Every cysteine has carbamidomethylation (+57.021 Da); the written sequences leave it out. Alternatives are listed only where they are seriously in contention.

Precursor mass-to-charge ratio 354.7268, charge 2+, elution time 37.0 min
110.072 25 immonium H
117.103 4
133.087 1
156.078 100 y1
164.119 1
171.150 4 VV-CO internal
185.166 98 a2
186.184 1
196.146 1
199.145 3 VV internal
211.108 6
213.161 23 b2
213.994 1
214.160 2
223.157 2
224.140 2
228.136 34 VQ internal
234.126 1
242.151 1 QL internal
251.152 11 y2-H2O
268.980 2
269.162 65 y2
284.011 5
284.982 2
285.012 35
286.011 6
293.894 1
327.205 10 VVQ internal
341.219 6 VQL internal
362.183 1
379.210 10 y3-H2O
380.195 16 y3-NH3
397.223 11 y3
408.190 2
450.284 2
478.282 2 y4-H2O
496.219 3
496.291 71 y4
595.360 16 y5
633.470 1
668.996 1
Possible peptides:
#1 LVVQLH	99%
Modifications: none
Calculated mass: 707.4330 Da
Precursor error: +8.5 ppm
Share of listed intensity explained: 86%
Bonds covered: 5 of 5
Precursor neutral mass: 707.439 Da
Order not shown by the fragments: none

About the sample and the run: Species: Homo sapiens. Ions fragmented via HCD.